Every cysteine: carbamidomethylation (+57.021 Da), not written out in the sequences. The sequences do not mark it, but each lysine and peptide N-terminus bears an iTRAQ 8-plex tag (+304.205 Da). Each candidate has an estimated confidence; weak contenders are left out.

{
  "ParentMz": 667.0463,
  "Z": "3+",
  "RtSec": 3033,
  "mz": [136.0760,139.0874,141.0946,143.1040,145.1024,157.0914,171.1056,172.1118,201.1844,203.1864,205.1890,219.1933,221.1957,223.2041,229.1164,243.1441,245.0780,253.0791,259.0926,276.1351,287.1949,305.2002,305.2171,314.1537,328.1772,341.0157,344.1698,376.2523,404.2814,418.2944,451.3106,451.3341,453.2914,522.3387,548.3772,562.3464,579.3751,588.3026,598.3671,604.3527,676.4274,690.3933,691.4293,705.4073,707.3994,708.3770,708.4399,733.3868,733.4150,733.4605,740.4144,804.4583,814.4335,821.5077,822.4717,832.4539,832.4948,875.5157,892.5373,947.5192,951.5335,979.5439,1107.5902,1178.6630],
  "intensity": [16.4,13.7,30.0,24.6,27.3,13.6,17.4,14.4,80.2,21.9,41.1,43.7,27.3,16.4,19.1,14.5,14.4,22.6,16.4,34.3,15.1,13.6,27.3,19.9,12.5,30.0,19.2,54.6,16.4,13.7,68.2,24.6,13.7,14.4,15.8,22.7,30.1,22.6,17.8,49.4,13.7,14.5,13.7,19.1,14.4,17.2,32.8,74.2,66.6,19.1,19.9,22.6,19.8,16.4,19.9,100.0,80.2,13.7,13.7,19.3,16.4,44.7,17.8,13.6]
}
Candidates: {"ALDEVFQAIEQK": 0.99}
PTMs: only the fixed ones | Elemental formula: C76[13C]14H147N21[15N]2O27 | Share of listed intensity explained: 24% | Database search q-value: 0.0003 | Protein's organism: Felis catus
Interpreted peaks: 451.3106 y1 | 579.3751 y2 | 821.5077 y4 | 892.5373 y5 | 376.2523 b1 | 604.3527 b3 | 733.4150 b4 | 979.5439 b6 | 1107.5902 b7 | 562.3464 y2-NH3 | 875.5157 y5-NH3 | 705.4073 a4

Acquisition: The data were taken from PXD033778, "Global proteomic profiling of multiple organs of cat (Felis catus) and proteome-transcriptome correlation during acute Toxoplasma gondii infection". Organism: Felis catus. Conditions of this sample: time: 7 days post-infection. The digest was prepared with trypsin. The mass spectrometer was TripleTOF 5600.